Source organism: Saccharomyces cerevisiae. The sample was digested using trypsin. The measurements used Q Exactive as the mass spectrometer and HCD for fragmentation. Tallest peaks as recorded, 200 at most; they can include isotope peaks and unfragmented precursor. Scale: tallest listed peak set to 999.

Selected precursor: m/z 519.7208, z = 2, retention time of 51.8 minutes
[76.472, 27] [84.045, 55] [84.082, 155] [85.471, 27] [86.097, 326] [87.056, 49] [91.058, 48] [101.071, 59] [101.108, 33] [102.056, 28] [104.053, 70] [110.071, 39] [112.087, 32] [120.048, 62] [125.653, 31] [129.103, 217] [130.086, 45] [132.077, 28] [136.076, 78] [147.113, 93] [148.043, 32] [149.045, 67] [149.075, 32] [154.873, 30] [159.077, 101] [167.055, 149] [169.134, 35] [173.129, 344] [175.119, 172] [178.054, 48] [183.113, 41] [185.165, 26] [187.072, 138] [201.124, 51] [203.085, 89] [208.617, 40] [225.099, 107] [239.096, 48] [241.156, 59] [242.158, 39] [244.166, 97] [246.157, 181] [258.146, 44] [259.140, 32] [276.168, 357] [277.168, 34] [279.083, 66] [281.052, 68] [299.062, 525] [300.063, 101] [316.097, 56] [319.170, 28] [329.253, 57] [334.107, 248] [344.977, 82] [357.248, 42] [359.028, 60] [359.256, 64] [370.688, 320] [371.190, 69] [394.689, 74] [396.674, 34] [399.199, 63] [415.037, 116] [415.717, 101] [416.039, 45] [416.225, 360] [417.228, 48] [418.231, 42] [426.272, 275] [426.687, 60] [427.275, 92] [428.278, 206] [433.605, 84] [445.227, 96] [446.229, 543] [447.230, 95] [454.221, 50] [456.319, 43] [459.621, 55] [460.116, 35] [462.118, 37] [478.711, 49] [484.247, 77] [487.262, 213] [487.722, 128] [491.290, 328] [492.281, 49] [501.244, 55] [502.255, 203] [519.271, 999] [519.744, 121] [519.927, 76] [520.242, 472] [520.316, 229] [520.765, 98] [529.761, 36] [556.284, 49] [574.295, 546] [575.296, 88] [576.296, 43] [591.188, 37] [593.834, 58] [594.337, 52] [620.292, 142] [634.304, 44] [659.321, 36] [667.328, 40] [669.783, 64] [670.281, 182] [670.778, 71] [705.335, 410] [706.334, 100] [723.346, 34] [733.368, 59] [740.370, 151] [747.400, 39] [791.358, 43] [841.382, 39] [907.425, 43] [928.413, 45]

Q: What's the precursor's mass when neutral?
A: The value is 1037.427 Da, the product of (m/z − 1.00728) and 2.

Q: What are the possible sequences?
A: DAM[Oxidation]MSAPGSR
Probability: 99%
Alternatives: none found

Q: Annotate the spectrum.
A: 104.053 = imm(M) | 112.087 = imm(R-NH3) | 159.077 = a2+ | 175.119 = y1+ | 187.072 = b2+ | 316.097 = b3-H2O+ | 319.170 = y3+ | 334.107 = b3+ | 394.689 = y8-CH4SO++ | 399.199 = y4-NH3+ | 416.225 = y4+ | 417.228 = y4+ iso1 | 426.687 = y8++ | 487.262 = y5+ | 487.722 = precursor-CH4SO++ | 556.284 = y6-H2O+ | 574.295 = y6+ | 575.296 = y6+ iso1 | 576.296 = y6+ iso2 | 705.335 = y7+ | 706.334 = y7+ iso1

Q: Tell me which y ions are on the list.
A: y1, y3, y4, y5, y6, y7 and y8.

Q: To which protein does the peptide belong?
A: ATP-dependent RNA helicase DED1 (DED1, P06634), residues 531 to 540.